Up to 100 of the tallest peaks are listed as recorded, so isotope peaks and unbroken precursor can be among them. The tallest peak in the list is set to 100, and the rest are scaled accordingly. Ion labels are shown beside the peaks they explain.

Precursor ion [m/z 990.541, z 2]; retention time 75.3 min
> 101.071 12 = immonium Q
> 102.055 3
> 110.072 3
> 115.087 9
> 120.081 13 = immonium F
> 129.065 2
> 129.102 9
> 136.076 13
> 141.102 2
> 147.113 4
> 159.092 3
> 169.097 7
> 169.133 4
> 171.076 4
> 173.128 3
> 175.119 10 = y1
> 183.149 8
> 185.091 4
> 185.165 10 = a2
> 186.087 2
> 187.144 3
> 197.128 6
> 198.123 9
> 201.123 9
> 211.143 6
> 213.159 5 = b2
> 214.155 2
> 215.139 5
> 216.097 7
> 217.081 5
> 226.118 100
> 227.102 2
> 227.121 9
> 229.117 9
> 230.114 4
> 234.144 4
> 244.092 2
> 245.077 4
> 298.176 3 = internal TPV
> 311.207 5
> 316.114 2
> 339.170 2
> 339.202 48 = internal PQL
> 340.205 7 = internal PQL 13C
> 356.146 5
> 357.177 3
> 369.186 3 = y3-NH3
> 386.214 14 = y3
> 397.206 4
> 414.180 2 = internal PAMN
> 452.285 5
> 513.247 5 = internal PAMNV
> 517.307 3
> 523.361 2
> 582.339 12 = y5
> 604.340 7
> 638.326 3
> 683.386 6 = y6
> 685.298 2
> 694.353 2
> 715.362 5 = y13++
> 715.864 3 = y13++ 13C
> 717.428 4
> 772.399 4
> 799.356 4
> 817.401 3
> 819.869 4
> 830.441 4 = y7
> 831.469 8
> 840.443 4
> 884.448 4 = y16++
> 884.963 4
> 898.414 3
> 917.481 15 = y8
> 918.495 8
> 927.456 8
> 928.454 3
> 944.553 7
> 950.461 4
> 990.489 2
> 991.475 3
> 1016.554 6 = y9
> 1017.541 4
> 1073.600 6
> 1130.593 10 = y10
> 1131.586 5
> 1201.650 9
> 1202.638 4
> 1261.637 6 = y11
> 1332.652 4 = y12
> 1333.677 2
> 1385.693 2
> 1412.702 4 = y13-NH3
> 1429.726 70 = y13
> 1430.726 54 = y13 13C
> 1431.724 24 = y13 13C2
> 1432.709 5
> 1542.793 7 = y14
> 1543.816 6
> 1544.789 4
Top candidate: LVPQLPAMNVSFTPVPNR
Estimated confidence: 0.99
Also possible: nothing close
Modified residues: none | Molecular formula: C90H146N24O24S | Calculated monoisotopic mass: 1979.0663 Da | Bonds covered: 13 of 17 | Neutral mass: 1979.067 Da | Order not shown by the fragments: L1-V2, P3-Q4, P14-V15, P16-N17

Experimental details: The biological material was derived from Drosophila melanogaster. The sample was digested using trypsin. Which instrument and fragmentation? Q Exactive and HCD.